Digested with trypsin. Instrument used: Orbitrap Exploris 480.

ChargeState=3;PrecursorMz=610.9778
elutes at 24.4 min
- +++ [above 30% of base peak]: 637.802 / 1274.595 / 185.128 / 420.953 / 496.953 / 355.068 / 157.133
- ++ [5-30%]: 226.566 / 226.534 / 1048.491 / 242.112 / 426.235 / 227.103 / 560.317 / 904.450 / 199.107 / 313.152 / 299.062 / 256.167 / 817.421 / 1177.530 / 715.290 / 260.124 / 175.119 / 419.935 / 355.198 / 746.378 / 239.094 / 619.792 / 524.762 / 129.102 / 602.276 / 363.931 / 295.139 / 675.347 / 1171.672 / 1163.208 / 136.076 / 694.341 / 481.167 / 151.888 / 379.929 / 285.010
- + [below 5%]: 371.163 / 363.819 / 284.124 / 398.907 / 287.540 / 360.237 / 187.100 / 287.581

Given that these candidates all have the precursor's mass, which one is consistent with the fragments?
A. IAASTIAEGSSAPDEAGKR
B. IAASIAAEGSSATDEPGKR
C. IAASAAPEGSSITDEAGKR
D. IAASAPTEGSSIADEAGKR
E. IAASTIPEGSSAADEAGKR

Answer: E
Matched b and y ions per candidate: 10 for A, 4 for B, 6 for C, 7 for D and 15 for E.

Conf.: 0.99
Marked peaks: [(637.802, "y13(2+)"), (1274.595, "y13"), (185.128, "b2"), (157.133, "a2"), (1048.491, "y11"), (242.112, "int. AST-H2O"), (426.235, "b5-H2O"), (227.103, "int. PE"), (560.317, "y5"), (904.450, "y9"), (199.107, "int. PE-CO"), (256.167, "b3"), (817.421, "y8"), (1177.530, "y12"), (260.124, "int. AST"), (175.119, "y1"), (746.378, "y7"), (524.762, "y11(2+)"), (675.347, "y6"), (694.341, "y14(2+)"), (284.124, "int. PEG"), (360.237, "y3")]